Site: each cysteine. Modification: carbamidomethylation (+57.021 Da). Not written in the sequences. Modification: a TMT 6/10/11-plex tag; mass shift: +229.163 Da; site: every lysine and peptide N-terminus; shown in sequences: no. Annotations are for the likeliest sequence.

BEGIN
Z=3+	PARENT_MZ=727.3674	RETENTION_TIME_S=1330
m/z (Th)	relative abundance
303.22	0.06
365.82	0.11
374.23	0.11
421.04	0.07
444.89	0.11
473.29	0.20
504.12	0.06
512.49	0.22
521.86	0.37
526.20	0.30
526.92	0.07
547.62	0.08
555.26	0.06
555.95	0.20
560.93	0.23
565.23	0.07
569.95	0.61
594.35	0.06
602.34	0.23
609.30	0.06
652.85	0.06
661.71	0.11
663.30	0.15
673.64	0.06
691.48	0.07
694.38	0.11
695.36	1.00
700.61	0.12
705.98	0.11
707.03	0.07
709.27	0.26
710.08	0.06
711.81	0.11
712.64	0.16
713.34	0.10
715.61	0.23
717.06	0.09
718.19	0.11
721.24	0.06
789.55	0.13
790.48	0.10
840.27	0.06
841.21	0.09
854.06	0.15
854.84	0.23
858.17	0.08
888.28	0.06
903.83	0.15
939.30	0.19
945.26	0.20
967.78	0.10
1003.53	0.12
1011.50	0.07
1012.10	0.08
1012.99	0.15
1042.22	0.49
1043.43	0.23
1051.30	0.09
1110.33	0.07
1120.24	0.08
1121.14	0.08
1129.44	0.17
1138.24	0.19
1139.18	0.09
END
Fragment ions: 303.22 -> y3, 374.23 -> y4, 602.34 -> y6, 858.17 -> y8, 945.26 -> y9, 1042.22 -> y10, 521.86 -> y10^2+, 1129.44 -> y11, 565.23 -> y11^2+, 888.28 -> b6, 444.89 -> b6^2+, 1051.30 -> b7, 526.20 -> b7^2+, 1138.24 -> b8, 569.95 -> b8^2+, 661.71 -> b10^2+, 903.83 -> b14^2+, 939.30 -> b15^2+, 967.78 -> b16^2+, 1003.53 -> b17^2+, 840.27 -> y8-18, 841.21 -> y8-17, 609.30 -> b9-18^2+, 652.85 -> b10-18^2+, 365.82 -> b4^2+ or y7^2+, 473.29 -> y9^2+ or y5, 721.24 -> prec-18^3+, 1139.18 -> b8 isotope
Candidates:
1. RQSEGTYSPSQQEVAGAR, high
Mods: only the fixed ones
Monoisotopic mass: 2179.0821 Da
Share of listed intensity explained: 47%
Bonds covered: 10 of 17
From protein: Protein crumbs homolog 2 (CRB2, Q5IJ48)
Taxon: Homo sapiens
Residues the ladder does not order: R1-T6, E13-V14

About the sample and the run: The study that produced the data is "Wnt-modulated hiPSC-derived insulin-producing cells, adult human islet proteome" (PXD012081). This sample is of Homo sapiens origin. Conditions of this sample: run type: fraction series; material: hiPSC-derived pancreatic endocrine cells and adult pancreatic islets (mixed in TMT pool); extract: basic pH reversed-phase peptide fraction. The proteins were cleaved with trypsin. Instrument: Orbitrap Fusion (fragmentation by CID). MS2 resolution: low (0.5 m/z tolerance).